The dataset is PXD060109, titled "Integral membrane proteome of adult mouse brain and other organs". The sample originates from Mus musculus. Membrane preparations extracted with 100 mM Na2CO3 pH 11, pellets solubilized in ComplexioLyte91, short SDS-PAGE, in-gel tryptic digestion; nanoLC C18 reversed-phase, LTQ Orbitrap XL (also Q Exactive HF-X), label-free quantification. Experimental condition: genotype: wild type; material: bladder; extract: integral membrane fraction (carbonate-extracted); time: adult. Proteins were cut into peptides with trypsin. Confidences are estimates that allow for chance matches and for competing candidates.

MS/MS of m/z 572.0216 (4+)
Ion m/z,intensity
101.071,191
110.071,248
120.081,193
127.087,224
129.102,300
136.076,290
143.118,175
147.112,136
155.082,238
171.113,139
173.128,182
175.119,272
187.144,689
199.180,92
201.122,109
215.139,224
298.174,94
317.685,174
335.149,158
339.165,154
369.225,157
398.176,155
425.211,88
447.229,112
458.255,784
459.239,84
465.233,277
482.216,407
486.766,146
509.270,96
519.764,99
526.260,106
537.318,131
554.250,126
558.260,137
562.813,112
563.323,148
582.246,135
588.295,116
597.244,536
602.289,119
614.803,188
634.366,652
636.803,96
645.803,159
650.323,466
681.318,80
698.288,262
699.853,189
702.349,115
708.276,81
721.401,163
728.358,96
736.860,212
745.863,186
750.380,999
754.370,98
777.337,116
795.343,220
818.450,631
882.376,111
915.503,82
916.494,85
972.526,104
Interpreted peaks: y4+ at 597.244; y3+ at 482.216; y1+ at 175.119; y5+ at 698.288; imm(H) at 110.071; y6+ at 795.343; b13-H2O++ at 736.860; imm(F) at 120.081; imm(Q) at 101.071; b13++ at 745.863; b11++ at 645.803; y2+ at 335.149; y6++ at 398.176; b5+ at 582.246; b10++ at 602.289; y6-H2O+ at 777.337; b12++ at 702.349; y7+ at 882.376; b11-H2O++ at 636.803; int ISP at 298.174; int HSIS at 425.211; b6+ at 681.318
Leading candidate: SDLHEVKQEHSISPTDFC(cam)R
Certainty: 99%
Other candidates: none
PTMs: carbamidomethylation on C18
Formula: C96H149N29O34S
Matched intensity: 30%
Bonds covered: 11 of 18
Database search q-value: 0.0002
Protein: Mitochondrial Rho GTPase 1 (Rhot1, Q8BG51)
Position in protein: 542-560
Taxon: Mus musculus
Order not shown by the fragments: S1-E5, K7-H10